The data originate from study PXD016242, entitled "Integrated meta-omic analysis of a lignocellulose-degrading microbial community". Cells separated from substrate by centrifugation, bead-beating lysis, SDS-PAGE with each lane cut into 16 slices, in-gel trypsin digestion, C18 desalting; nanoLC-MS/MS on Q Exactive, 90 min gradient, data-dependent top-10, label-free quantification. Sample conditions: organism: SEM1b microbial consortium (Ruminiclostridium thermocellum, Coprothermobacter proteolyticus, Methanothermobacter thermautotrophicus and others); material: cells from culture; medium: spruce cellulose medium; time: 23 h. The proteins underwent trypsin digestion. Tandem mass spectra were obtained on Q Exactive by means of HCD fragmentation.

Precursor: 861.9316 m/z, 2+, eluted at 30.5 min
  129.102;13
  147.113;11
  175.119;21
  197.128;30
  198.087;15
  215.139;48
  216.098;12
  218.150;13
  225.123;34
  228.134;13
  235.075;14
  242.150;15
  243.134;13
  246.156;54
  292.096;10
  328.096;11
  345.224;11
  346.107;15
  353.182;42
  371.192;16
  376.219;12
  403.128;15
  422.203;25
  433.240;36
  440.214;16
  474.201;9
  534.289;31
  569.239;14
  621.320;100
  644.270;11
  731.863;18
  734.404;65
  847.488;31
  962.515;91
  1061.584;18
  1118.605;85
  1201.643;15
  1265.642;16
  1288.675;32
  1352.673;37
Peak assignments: 147.113 (y1 +K), 218.150 (y2 +A), 376.219 (y4 +GT), 433.240 (y5 +G), 534.289 (y6 +T), 621.320 (y7 +S), 734.404 (y8 +I), 847.488 (y9 +I), 962.515 (y10 +D), 1061.584 (y11 +V), 1118.605 (y12 +G), 1265.642 (y13 +M(ox)), 1352.673 (y14 +S), 243.134 (b2 +EL), 371.192 (b3 +Q), 129.102 (y1-H2O), 1201.643 (y13-CH4SO), 1288.675 (y14-CH4SO), 731.863 (y15-H2O^2+), 225.123 (b2-H2O), 353.182 (b3-H2O), 440.214 (b4-H2O), 644.270 (b6-H2O), 215.139 (a2), 198.087 (int. QS-H2O), 216.098 (int. QS), 235.075 (int. SM(ox)), 242.150 (int. LQ), 292.096 (int. SM(ox)G)
Sequences that fit:
1. ELQSM(ox)GVDIISTGGTAK: near certain
PTMs: oxidation on M5; Precursor error: -1.1 ppm; Share of listed intensity explained: 80%; Cleavages seen: 14 of 16; Source protein: Bifunctional purine biosynthesis protein PurH (purH, A3DEU9); Protein positions: 21-37; Observed mass: 1721.849 Da; Residues whose order the peaks leave open: E1-L2, G14-T15